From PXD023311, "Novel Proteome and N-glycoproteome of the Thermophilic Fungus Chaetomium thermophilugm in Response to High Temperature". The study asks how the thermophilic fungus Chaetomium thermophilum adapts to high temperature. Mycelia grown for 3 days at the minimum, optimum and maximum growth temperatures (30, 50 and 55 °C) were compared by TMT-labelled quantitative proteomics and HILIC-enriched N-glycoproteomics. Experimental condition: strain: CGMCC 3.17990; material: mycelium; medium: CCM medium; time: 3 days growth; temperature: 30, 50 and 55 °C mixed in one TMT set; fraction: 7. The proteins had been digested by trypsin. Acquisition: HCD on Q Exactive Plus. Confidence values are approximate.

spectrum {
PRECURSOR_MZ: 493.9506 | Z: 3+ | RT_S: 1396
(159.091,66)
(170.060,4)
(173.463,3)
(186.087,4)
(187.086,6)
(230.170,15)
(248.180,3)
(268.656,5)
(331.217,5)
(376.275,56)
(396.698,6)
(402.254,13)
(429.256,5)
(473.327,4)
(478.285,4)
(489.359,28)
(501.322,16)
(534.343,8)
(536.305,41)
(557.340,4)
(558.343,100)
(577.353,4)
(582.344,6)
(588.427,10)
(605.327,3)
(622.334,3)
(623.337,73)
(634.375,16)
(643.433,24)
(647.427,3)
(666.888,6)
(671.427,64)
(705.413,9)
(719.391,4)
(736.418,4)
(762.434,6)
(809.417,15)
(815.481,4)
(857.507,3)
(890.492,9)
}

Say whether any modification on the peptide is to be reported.
Yes. To be listed: a TMT 6/10/11-plex tag on the N-terminus, carbamidomethylation on C8 and a TMT 6/10/11-plex tag on K9.

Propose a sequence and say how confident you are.
[TMT6plex]-TAVGIWSC[Carbamidomethyl]K[TMT6plex]
Est. probability: 99%

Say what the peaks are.
159.091 = imm(W); 230.170 = cleaved tag; 268.656 = y2^2+; 331.217 = b1; 376.275 = y1; 396.698 = y4-17^2+; 402.254 = b2; 473.327 = a3; 501.322 = b3; 536.305 = y2; 558.343 = b4; 605.327 = y3-18; 623.337 = y3; 643.433 = a5; 671.427 = b5; 809.417 = y4; 857.507 = b6

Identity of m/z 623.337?
m/z 623.337 represents y3, namely the last 3 residues (SCK), charge 1+.

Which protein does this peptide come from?
60S ribosomal protein L43-like protein (CTHT_0026110, G0S6B0, Chaetomium thermophilum), residues 50 to 58.

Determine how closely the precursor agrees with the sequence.
Calculated m/z 493.9513 implies an error of -1.4 ppm.

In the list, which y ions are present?
y1, y2, y3 and y4.